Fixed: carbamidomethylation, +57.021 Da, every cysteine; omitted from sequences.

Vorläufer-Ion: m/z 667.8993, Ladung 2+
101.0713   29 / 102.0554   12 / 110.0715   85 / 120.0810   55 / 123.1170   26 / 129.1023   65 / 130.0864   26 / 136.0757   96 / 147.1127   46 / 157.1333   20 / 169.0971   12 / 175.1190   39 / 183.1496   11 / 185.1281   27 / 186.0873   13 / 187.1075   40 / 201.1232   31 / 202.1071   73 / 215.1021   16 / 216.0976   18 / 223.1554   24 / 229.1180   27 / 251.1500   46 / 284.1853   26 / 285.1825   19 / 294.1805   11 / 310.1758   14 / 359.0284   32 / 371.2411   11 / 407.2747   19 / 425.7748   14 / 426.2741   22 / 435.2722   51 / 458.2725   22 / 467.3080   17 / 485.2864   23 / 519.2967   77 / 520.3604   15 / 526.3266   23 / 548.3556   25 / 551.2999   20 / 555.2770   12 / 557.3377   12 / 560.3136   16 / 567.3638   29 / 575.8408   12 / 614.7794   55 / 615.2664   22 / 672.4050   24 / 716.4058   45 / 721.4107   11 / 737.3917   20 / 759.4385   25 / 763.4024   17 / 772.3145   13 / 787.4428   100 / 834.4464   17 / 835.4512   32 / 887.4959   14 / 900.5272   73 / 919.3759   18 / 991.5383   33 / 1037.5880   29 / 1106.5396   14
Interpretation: ALIHLAGVSLGQR
Match confidence: 0.99
Next best: none
Mods: none
Theoretical neutral mass: 1333.7830 Da
Mass error: +0.8 ppm
Share of listed intensity explained: 34%
Bonds covered: 7 of 12
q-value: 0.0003
Source protein: DNA (cytosine-5)-methyltransferase 1 (Dnmt1, P13864)
Species: Mus musculus
Precursor neutral mass: 1333.784 Da
Order not shown by the fragments: A1-L2, G7-V8, S9-Q12
Peak annotations: imm. Q 101.0713; imm. H 110.0715; a2 157.1333; y1 175.1190; b2 185.1281; a4 407.2747; b4 435.2722; y10++ 519.2967; a5 520.3604; b5 548.3556; y5 560.3136; y11++ 575.8408; y7 716.4058; y8 787.4428; y9 900.5272; y10 1037.5880

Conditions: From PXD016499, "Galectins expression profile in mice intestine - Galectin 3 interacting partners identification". The sample is from Mus musculus. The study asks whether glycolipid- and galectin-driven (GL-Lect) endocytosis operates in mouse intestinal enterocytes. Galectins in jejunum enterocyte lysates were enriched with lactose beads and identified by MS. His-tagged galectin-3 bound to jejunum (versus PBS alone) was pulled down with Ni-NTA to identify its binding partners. Sample conditions: strain: C57BL/6; material: jejunum enterocytes. enzyme=trypsin. These are HCD spectra.